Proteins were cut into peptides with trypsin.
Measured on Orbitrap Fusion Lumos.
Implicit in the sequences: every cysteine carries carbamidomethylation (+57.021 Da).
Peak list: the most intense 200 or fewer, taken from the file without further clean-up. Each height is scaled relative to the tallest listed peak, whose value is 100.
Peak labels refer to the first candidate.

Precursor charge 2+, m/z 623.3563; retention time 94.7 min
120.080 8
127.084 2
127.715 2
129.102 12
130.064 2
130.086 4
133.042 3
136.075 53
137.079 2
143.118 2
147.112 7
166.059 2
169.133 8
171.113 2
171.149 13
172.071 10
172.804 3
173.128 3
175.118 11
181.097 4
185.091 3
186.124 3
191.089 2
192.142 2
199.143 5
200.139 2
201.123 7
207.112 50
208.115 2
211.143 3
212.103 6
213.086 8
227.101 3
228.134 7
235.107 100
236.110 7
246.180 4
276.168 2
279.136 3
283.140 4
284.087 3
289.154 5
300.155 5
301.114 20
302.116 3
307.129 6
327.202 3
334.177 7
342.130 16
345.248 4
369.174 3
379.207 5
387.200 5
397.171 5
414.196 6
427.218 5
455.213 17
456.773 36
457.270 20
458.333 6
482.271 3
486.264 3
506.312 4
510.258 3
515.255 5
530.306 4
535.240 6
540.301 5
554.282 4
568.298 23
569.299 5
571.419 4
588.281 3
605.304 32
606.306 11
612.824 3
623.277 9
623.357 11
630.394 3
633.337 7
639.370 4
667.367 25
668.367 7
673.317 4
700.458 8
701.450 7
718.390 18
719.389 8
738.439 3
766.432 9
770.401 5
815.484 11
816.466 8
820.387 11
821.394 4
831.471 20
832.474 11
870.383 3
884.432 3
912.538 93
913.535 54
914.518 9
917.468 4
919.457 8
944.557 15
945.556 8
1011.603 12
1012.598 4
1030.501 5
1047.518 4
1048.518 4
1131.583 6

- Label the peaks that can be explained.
  129.102 y1-H2O; 130.086 y1-NH3; 136.075 imm Y; 137.079 imm Y M+1; 143.118 int(AV-CO); 147.112 y1; 171.113 int(AV); 171.149 int(VV-CO); 185.091 int(PD-CO); 199.143 int(VV); 207.112 a2; 208.115 a2 M+1; 213.086 int(PD); 235.107 b2; 236.110 b2 M+1; 246.180 y2; 334.177 b3; 342.130 int(PDE); 345.248 y3; 455.213 int(PDEI); 456.773 y8++; 457.270 y8++ M+1; 458.333 y4; 506.312 y9++; 568.298 int(PDEIL); 569.299 int(PDEIL) M+1; 571.419 y5; 623.357 precursor++; 667.367 int(PDEILV); 668.367 int(PDEILV) M+1; 700.458 y6; 815.484 y7; 912.538 y8; 913.535 y8 M+1; 1011.603 y9; 1012.598 y9 M+1

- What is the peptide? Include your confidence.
  YAVPDEILVVK
Certainty: 99%
Probably co-isolated: NGELLLPEGFR [z=2] - 172.071 b2; 175.118 y1; 301.114 b3; 379.207 y3; 414.196 b4; 605.304 y5; 718.390 y6; 831.471 y7; 944.557 y8